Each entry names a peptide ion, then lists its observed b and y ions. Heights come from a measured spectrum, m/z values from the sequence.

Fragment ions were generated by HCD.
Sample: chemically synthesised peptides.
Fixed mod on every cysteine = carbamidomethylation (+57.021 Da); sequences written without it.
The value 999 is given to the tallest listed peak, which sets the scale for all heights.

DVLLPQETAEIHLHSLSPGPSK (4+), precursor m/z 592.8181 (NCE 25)
(147.113, 23) y1
(215.103, 137) b2
(328.187, 162) b3
(441.271, 49) b4
(525.283, 8) y15^3
(572.304, 14) y6
(580.315, 27) y11^2
(636.857, 20) y12^2
(643.334, 999) y18^3
(681.029, 186) y19^3
(701.378, 16) y13^2
(718.723, 97) y20^3
(736.896, 13) y14^2
(787.420, 32) y15^2
(851.942, 34) y16^2
(915.971, 16) y17^2
(964.497, 74) y18^2

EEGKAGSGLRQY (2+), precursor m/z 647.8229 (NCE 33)
(182.081, 47) y1
(259.092, 203) b2
(310.140, 31) y2
(466.241, 346) y3
(490.270, 100) y9^2
(515.246, 83) b5
(518.780, 222) y10^2
(557.286, 108) b11^2
(583.302, 75) y11^2
(636.346, 124) y5
(723.378, 131) y6
(780.400, 755) y7
(851.437, 999) y8
(979.532, 26) y9
(1036.553, 137) y10

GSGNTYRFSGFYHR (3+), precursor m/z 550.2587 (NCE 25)
(145.061, 212) b2
(156.593, 5) y2^2
(175.119, 48) y1
(202.082, 10) b3
(238.124, 27) y3^2
(311.658, 40) y4^2
(312.178, 47) y2
(316.125, 35) b4
(340.169, 55) y5^2
(368.672, 12) b7^2
(383.685, 32) y6^2
(417.173, 25) b5
(442.206, 10) b8^2
(457.219, 15) y7^2
(475.241, 125) y3
(485.723, 29) b9^2
(514.233, 15) b10^2
(535.270, 118) y8^2
(587.767, 10) b11^2
(616.802, 369) y9^2
(622.310, 46) y4
(667.325, 481) y10^2
(669.299, 7) b12^2
(679.331, 158) y5
(724.347, 297) y11^2
(736.337, 16) b7
(737.829, 9) b13^2
(752.858, 999) y12^2
(766.363, 57) y6
(796.374, 12) y13^2
(883.406, 15) b8
(913.432, 30) y7
(970.438, 12) b9
(1027.459, 18) b10
(1174.528, 7) b11
(1337.591, 3) b12

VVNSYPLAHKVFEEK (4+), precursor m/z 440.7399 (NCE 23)
(147.113, 17) y1
(199.144, 143) b2
(276.155, 52) y2
(313.187, 34) b3
(329.847, 3) y8^3
(390.219, 10) y6^2
(399.892, 208) y10^3
(400.219, 216) b4
(405.198, 7) y3
(454.247, 23) y11^3
(458.748, 49) y7^2
(483.258, 16) y12^3
(494.267, 138) y8^2
(521.272, 112) y13^3
(550.809, 97) y9^2
(552.266, 24) y4
(554.295, 45) y14^3
(563.282, 19) b5
(599.335, 999) y10^2
(651.335, 27) y5
(660.335, 9) b6
(680.867, 194) y11^2
(724.383, 179) y12^2
(779.430, 25) y6
(781.404, 61) y13^2
(916.489, 16) y7
(987.526, 21) y8
(1100.610, 4) y9
(1197.663, 5) y10

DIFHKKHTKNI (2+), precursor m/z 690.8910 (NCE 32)
(229.118, 471) b2
(374.240, 242) y3
(475.287, 211) y4
(503.301, 539) y8^2
(513.246, 253) b4
(568.322, 999) b9^2
(576.835, 653) y9^2
(612.346, 244) y5
(625.344, 348) b10^2
(633.378, 239) y10^2
(641.341, 396) b5
(740.441, 412) y6
(769.436, 287) b6
(868.536, 391) y7
(1005.595, 361) y8